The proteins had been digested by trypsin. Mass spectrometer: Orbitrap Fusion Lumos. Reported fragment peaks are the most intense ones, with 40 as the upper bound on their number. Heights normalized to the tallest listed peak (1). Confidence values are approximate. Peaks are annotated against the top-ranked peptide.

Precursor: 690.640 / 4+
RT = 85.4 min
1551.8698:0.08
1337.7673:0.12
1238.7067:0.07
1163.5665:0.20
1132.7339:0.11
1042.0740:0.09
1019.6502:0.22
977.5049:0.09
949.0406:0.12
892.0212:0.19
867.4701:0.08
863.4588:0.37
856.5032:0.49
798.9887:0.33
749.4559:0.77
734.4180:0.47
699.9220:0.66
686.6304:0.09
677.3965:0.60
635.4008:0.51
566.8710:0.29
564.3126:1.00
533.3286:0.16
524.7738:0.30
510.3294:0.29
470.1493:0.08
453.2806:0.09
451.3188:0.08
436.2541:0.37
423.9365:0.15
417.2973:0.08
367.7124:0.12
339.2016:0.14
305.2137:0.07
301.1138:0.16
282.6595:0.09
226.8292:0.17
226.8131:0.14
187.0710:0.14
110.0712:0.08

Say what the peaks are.
| m/z | ion |
|---|---|
| 417.2973 | y4++ |
| 1019.6502 | y6 |
| 510.3294 | y6++ |
| 1132.7339 | y7 |
| 566.8710 | y7++ |
| 635.4008 | y8++ |
| 423.9365 | y8+++ |
| 699.9220 | y9++ |
| 749.4559 | y10++ |
| 798.9887 | y11++ |
| 856.5032 | y12++ |
| 892.0212 | y13++ |
| 949.0406 | y14++ |
| 1042.0740 | y16++ |
| 436.2541 | b1 |
| 564.3126 | b2 |
| 677.3965 | b3 |
| 734.4180 | b4 |
| 863.4588 | b5 |
| 977.5049 | b6 |
| 1163.5665 | b8 |
| 187.0710 | GE internal |
| 301.1138 | GEN internal |
| 110.0712 | immonium H |
| 305.2137 | cleaved tag |

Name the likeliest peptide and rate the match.
[TMTpro]-MQLGENADVVEHLGELLK[TMTpro]R 0.99